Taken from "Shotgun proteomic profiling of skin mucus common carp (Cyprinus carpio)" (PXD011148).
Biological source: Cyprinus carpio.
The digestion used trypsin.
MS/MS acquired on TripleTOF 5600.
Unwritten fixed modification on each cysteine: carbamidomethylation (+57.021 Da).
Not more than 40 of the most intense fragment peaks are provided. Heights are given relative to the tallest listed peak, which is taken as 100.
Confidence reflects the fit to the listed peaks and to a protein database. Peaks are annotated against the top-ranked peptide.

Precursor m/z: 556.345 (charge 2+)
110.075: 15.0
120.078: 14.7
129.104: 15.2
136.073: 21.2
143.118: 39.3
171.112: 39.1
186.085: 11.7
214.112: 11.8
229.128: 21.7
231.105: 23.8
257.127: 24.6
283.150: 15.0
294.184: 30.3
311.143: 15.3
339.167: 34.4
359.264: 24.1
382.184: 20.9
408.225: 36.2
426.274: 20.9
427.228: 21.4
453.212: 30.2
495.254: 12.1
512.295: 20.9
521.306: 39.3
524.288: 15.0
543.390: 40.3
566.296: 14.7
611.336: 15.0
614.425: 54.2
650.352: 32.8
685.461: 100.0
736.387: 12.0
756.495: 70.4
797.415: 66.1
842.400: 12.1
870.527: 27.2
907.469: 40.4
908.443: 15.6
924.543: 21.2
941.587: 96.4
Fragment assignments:
y3 359.264
y5 543.390
y6 614.425
y7 685.461
y8 756.495
y9 870.527
y10 941.587
b2 171.112
b5 427.228
y10-NH3 924.543
b4-NH3 339.167
b9-NH3 736.387
a2 143.118
int. AN 186.085
Proposed peptide: AVANAAAALVLK
Confidence: almost certain
Could also be: none found
Chemical formula: C50H90N14O14
Intensity explained: 50%
Bond coverage: 7 of 11
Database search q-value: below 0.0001
Neutral mass: 1110.675 Da
Order not shown by the fragments: A1-V2, A8-L9, V10-K12